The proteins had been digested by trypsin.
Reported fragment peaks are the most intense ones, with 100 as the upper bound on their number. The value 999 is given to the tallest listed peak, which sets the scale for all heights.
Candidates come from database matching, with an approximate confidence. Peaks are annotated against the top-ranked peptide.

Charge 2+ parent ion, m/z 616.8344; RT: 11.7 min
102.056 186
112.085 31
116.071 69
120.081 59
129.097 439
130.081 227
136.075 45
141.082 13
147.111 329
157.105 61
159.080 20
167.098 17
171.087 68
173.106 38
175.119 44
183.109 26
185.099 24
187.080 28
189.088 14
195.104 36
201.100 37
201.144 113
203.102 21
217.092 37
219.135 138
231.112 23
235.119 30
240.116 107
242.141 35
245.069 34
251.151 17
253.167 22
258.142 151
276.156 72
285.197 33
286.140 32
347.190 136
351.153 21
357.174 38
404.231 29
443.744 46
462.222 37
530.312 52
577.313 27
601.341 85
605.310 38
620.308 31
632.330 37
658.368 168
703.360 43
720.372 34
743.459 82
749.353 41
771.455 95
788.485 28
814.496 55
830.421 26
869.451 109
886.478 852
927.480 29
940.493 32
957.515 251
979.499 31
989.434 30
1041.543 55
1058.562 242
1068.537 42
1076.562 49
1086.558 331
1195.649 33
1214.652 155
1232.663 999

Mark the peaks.
147.111 [y1 +K]; 276.156 [y2 +E]; 347.190 [y3 +A]; 462.222 [y4 +D]; 632.330 [y6 +GL]; 703.360 [y7 +A]; 979.499 [y9 +YI]; 1076.562 [y10 +P]; 530.312 [b4]; 601.341 [b5 +A]; 658.368 [b6 +G]; 771.455 [b7 +L]; 886.478 [b8 +D]; 443.744 [b8^2]; 957.515 [b9 +A]; 1086.558 [b10 +E]; 258.142 [y2-H2O]; 1058.562 [y10-H2O]; 869.451 [b8-NH3]; 940.493 [b9-NH3]; 1068.537 [b10-H2O]; 743.459 [a7]; 1232.663 [precursor]; 286.140 [int GLD]; 357.174 [int AGLD]; 102.056 [E immonium]; 136.075 [Y immonium]

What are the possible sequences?
RPYIAGLDAEK
P(correct): 0.99

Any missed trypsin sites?
No.

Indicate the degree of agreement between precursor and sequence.
theoretical_mz=616.8353; error=-1.5 ppm.